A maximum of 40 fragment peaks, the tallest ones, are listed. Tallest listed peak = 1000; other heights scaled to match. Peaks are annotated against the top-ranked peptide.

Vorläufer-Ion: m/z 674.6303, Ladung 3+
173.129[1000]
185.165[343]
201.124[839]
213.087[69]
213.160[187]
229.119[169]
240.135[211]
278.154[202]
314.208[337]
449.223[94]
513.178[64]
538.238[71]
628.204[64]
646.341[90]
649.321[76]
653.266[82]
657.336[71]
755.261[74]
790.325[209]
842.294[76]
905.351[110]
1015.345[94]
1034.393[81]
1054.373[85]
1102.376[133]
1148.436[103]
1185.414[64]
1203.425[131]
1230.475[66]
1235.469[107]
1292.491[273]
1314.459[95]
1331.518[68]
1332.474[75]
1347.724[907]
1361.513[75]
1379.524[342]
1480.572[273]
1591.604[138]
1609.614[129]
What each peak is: 173.129 = a(2)+ | 185.165 = LV-CO internal | 201.124 = b(2)+ | 213.160 = LV internal | 229.119 = VE internal | 278.154 = y(2)+ | 314.208 = b(3)+ | 513.178 = HDME internal | 538.238 = y(4)+ | 653.266 = y(5)+ | 790.325 = y(6)+ | 905.351 = y(7)+ | 1034.393 = y(8)+ | 1148.436 = y(9)+ | 1235.469 = y(10)+ | 1292.491 = y(11)+ | 1361.513 = y(12)-H2O+ | 1379.524 = y(12)+ | 1480.572 = y(13)+ | 1591.604 = y(14)-H2O+ | 1609.614 = y(14)+
Likeliest peptide: SILVETSGSNEDHDMEKM
Match probability: 99%
Also possible: none found
Mods: none
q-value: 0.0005
Species: Caenorhabditis elegans
Neutral mass: 2020.869 Da
Residues the ladder does not order: S1-I2, M15-E16, K17-M18

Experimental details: Sample organism: Caenorhabditis elegans. The sample: strain: syp-4::ha(ie29); gfp::cosa-1(meIs8); genotype: HA-tagged SYP-4, GFP-tagged COSA-1; material: meiotic nuclei from germline; time: young adult (48 hours after L1); medium: peptone-enriched nematode growth medium with E. coli OP50; treatment: bait: anti-HA antibody (SYP-4::HA); extract: anti-HA immunoprecipitation, in-gel digestion. The peptides result from digestion with chymotrypsin.